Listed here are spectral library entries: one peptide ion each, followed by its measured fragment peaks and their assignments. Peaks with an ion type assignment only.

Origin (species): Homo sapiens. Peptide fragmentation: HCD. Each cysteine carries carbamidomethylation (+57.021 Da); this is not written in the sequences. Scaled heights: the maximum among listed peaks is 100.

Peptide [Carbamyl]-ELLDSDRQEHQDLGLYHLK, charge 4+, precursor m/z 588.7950
129.102(24) (y1-H2O),
130.086(11) (y1-NH3),
136.076(20) (Y immonium),
145.061(44) (a1),
147.113(26) (y1),
173.056(100) (b1),
251.150(18) (internal HL),
260.197(30) (y2),
286.140(35) (b2),
301.130(15) (internal YH),
397.256(20) (y3),
414.215(11) (internal LYH),
560.319(14) (y4),
651.987(20) (y16^3),
689.681(19) (y17^3),
697.819(28) (b11^2),
727.376(13) (y18^3),
730.424(17) (y6),
843.509(11) (y7),
958.537(11) (y8),
977.476(11) (y16^2)
Confidence: very strong

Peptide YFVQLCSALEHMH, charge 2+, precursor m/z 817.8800
110.072(28) (H immonium),
120.081(77) (F immonium),
136.076(72) (Y immonium),
156.077(27) (y1),
228.135(42) (internal VQ),
283.143(89) (a2),
311.138(100) (b2),
410.209(9) (b3),
424.176(29) (y3),
553.216(7) (y4),
662.805(10) (y11^2),
666.297(8) (y5),
824.368(22) (y7),
984.404(48) (y8),
1097.488(41) (y9),
1208.530(25) (y10-NH3),
1324.591(10) (y11)
Confidence: very strong